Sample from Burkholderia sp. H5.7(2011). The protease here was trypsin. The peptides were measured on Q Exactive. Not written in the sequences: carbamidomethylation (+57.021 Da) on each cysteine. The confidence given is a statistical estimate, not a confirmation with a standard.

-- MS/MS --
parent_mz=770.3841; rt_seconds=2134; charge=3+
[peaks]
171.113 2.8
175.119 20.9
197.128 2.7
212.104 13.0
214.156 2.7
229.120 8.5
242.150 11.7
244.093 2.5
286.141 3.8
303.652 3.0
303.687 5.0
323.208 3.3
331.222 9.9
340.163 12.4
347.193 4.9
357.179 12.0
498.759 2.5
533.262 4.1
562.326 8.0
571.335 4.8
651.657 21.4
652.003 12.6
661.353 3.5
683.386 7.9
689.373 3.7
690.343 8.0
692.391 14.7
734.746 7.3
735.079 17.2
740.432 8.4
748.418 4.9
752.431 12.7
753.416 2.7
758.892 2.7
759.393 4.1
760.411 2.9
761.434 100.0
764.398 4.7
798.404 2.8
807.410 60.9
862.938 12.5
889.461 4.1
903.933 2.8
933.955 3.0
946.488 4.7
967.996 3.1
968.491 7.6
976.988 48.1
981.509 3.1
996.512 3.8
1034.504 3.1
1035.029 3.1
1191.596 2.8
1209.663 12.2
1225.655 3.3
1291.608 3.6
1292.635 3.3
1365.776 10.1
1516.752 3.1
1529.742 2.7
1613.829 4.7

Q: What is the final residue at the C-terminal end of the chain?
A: Lysine, written K.

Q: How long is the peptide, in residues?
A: It contains 21 residues.

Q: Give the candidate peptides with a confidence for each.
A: AGLDPNQPPKTWDEVKADAEK
Estimated confidence: high
Also possible: -

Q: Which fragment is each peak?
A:
| m/z | ion |
|---|---|
| 214.16 | a3 |
| 242.15 | b3 |
| 286.14 | int(GLD) |
| 323.21 | int(PPK) |
| 340.16 | int(PNQ) |
| 347.19 | y3 |
| 357.18 | b4 |
| 533.26 | y5 |
| 661.35 | y6 |
| 758.89 | y13(2+) |
| 759.39 | y13(2+) 13C |
| 760.41 | y7 |
| 798.40 | y14-18(2+) |
| 807.41 | y14(2+) |
| 862.94 | y15-17(2+) |
| 889.46 | y8 |
| 968.00 | y17-18(2+) |
| 968.49 | y17-17(2+) |
| 976.99 | y17(2+) |
| 1034.50 | y18(2+) |
| 1291.61 | y11 |
| 1516.75 | y13 |
| 1613.83 | y14 |

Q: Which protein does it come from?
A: sn-glycerol-3-phosphate-binding periplasmic protein UgpB (WJ96_20565, A0AAW3MN56, Burkholderia ubonensis), residues 165 to 185 (not unique: other genes encoding it, 11).

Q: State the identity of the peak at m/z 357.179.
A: Ion b4 is the peak at m/z 357.179: the first 4 residues (AGLD), charge 1+.